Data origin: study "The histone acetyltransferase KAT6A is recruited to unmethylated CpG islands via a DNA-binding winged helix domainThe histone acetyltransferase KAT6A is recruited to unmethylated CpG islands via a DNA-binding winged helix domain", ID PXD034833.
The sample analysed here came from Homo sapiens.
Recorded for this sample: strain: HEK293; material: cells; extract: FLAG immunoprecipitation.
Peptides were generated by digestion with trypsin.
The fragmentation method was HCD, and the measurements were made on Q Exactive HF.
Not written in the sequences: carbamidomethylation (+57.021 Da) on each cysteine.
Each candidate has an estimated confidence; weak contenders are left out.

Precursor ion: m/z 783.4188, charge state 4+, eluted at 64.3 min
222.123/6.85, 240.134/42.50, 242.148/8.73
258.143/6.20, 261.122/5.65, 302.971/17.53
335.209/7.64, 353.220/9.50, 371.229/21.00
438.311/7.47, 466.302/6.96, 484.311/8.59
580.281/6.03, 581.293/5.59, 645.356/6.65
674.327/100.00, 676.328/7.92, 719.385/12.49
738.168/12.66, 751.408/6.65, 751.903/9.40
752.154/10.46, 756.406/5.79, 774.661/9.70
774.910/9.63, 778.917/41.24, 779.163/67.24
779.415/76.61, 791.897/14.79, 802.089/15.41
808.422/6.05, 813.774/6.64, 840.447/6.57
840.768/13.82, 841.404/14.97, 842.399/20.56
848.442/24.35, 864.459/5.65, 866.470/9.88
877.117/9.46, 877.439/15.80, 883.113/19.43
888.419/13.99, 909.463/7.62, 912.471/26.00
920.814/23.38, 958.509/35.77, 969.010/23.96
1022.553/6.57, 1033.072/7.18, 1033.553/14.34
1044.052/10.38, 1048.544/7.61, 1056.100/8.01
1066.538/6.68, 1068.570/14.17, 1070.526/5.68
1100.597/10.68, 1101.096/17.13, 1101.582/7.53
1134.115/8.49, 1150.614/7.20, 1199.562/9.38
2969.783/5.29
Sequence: EKLIQDHMAKLQLNLRPVDVDPECLR
Confidence in the match: 99%
Modified residues: only the fixed ones
Chemical formula: C135H228N40O41S2
Monoisotopic mass: 3129.6427 Da
Intensity explained: 67%
Bond coverage: 15 of 25
Protein: Histone acetyltransferase KAT6A (KAT6A, Q92794)
Taxon: Homo sapiens
Observed mass: 3129.646 Da
Order taken from the database: E1-K2, N14-R16, P17-D19, V20-D21, P22-R26
Annotation: b2-H2O (240.134), internal-IQ (242.148), b2 (258.143), b3-H2O (353.220), b3 (371.229), b4-H2O (466.302), b4 (484.311), b11-H2O^2 (645.356), y5 (674.327), y19^3 (756.406), prec-H2O^4 (778.917), prec-NH3^4 (779.163), prec-NH3^4 M+1 (779.415), y13^2 (791.897), y20^3 (802.089), y21^3 (840.447), y14^2 (848.442), b7 (864.459), y22^3 (883.113), y7 (888.419), y15^2 (912.471), y23^3 (920.814), y24^3 (958.509), y16^2 (969.010), y17^2 (1033.072), b9-H2O (1048.544), b18-NH3^2 (1056.100), b9 (1066.538), y18^2 (1068.570), y19^2 (1134.115), y10 (1199.562)